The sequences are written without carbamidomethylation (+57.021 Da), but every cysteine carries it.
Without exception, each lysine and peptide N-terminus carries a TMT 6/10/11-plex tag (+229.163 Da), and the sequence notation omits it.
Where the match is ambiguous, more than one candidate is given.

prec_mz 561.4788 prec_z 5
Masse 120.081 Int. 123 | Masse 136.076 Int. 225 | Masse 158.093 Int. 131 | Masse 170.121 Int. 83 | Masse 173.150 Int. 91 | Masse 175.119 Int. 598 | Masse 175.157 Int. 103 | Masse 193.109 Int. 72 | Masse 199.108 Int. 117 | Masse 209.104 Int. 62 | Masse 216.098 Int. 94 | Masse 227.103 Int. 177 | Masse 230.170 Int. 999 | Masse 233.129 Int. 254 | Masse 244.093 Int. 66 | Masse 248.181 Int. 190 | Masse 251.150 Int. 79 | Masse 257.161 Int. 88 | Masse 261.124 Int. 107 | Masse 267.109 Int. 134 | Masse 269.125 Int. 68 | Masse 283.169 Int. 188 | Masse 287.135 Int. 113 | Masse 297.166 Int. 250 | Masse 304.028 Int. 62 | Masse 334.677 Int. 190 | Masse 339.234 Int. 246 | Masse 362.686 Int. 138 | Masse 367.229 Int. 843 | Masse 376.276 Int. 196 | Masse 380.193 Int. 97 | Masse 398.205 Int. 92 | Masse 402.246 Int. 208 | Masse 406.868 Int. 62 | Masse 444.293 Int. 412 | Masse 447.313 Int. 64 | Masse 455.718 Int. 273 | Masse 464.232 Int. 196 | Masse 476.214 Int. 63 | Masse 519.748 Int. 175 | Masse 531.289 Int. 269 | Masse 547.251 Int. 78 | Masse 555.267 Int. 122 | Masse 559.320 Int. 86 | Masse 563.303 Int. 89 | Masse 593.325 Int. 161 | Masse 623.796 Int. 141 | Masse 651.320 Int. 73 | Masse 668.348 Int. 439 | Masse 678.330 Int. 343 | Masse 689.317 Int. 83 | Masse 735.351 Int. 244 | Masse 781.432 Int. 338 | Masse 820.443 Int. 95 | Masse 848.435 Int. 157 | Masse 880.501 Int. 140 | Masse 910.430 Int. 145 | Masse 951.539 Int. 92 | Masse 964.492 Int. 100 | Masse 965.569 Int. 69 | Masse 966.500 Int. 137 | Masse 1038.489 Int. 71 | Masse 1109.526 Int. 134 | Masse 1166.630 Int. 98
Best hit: HPEMADQAHMPYTNAVIHEVQR
P(correct): 99%
Formula: C118[13C]4H188N35[15N]O36S2 | Calculated monoisotopic mass: 2802.3533 Da | Precursor mass error: +1.5 ppm | Share of listed intensity explained: 72% | Bond coverage: 17 of 21 | Stretches of unproven order: P2-E3, P11-Y12, T13-N14, V20-Q21
Ions assigned:
ion	m/z
Y immonium	136.076
y1-NH3	158.093
y1	175.119
int PE-CO	199.108
int AH	209.104
int TN	216.098
int PE	227.103
whole tag	230.170
int PY-CO	233.129
int DQ	244.093
int IH	251.150
int PY	261.124
int HE	267.109
int TNA-H2O	269.125
int TNA	287.135
b3++	297.166
y5++	334.677
a1	339.234
b4++	362.686
b1	367.229
int IHE	380.193
b5++	398.205
y3	402.246
b6++	455.718
int PYTN	476.214
b7++	519.748
y4	531.289
int PYTNA	547.251
b8++	555.267
b3	593.325
b9++	623.796
y5-NH3	651.320
y5	668.348
b10++	689.317
y6	781.432
y7	880.501
b6	910.430
y8	951.539
b7	1038.489
b8	1109.526
y10	1166.630

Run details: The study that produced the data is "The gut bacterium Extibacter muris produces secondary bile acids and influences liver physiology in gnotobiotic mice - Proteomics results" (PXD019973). The material is from Mus musculus. Experimental condition: material: liver. Protein cleavage by trypsin. Note that the instrument was Q Exactive HF.